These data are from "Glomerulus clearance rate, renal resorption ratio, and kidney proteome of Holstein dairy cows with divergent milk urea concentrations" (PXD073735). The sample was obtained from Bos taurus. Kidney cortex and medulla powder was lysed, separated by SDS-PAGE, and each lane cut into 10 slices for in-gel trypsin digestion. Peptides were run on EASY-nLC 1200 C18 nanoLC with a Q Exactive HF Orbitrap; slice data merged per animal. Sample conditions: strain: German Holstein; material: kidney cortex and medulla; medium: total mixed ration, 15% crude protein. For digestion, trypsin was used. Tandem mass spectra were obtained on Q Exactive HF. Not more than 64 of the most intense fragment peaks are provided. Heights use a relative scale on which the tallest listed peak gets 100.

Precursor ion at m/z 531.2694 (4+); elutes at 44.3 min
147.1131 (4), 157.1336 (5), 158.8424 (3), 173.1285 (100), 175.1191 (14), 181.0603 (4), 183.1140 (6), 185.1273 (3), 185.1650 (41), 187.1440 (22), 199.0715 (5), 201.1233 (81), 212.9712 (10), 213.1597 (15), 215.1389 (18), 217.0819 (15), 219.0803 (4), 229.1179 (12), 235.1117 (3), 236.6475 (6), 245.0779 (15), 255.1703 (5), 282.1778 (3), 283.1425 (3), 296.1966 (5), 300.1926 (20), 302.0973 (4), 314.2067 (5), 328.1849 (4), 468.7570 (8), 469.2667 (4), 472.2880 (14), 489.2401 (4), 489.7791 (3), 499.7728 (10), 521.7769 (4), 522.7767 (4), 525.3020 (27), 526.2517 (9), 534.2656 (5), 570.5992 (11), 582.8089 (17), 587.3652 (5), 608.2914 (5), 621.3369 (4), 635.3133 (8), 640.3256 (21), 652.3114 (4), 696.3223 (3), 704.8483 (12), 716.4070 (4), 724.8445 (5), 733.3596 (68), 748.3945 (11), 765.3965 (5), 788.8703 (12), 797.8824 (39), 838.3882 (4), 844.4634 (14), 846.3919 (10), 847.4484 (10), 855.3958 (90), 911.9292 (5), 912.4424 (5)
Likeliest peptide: SLVIDEGEDDLGRGGHPLSR (secure, 99%)
PTMs: none | Error: +1.6 ppm | Share of listed intensity explained: 76% | Cleavages seen: 12 of 19 | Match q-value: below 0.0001 | Source protein: Copper chaperone for superoxide dismutase (CCS, E1BE86) | Residues: 197-216 | Taxon: Bos taurus | Order taken from the database: S1-L2, G12-H16, P17-S19
Fragment matches: 173.1285 a2, 175.1191 y1, 183.1140 b2-H2O, 185.1650 internal LV-CO, 201.1233 b2, 213.1597 internal LV, 217.0819 internal DE-CO, 229.1179 internal ID, 236.6475 y4²⁺, 245.0779 internal DE, 282.1778 b3-H2O, 300.1926 b3, 302.0973 internal DEG, 328.1849 internal VID, 468.7570 y9²⁺, 472.2880 y4, 489.2401 y14³⁺, 525.3020 y10²⁺, 570.5992 y16³⁺, 582.8089 y11²⁺, 608.2914 y17³⁺, 640.3256 y12²⁺, 704.8483 y13²⁺, 724.8445 y14-NH3²⁺, 733.3596 y14²⁺, 788.8703 y15-H2O²⁺, 797.8824 y15²⁺, 846.3919 y16-H2O²⁺, 855.3958 y16²⁺, 911.9292 y17²⁺